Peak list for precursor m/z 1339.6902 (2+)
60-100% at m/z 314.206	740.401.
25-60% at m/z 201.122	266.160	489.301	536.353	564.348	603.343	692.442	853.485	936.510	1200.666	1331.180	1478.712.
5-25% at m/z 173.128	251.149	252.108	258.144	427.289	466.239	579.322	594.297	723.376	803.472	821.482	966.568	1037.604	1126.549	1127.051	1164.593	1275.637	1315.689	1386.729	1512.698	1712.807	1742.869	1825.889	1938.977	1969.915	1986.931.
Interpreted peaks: [(489.301, "y4+"), (603.343, "y5+"), (740.401, "y6+"), (853.485, "y7+"), (966.568, "y8+"), (1037.604, "y9+"), (1200.666, "y10+"), (1315.689, "y11+"), (1386.729, "y12+"), (1742.869, "y15+"), (1986.931, "y17+"), (1126.549, "y19++"), (201.122, "b2+"), (314.206, "b3+"), (427.289, "b4+"), (564.348, "b5+"), (692.442, "b6+"), (821.482, "b7+"), (936.510, "b8+"), (1164.593, "b10+"), (1478.712, "b13+"), (1712.807, "b15+"), (1825.889, "b16+"), (1938.977, "b17+"), (258.144, "y2-NH3+"), (723.376, "y6-NH3+"), (1969.915, "y17-NH3+"), (803.472, "b7-H2O+"), (173.128, "a2+"), (536.353, "a5+"), (1331.180, "parent-NH3++"), (251.149, "internal LH"), (252.108, "internal HN"), (266.160, "internal HK"), (466.239, "internal IHNT"), (1127.051, "y19++ isotope")]
Ranking:
* SILLHKEDNNQADYAIIHNTLQK (99%)
Chemical formula: C117H188N34O38
Monoisotopic mass: 2677.3824 Da
Precursor error: -6.2 ppm
Intensity explained: 95%

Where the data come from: Organism(s): Flavobacterium johnsoniae UW101. Sample details: strain: UW101; material: soluble fraction; extract: SDS-PAGE gel bands, trypsin digest. Digest: trypsin. Acquisition instrument: Orbitrap Fusion Lumos.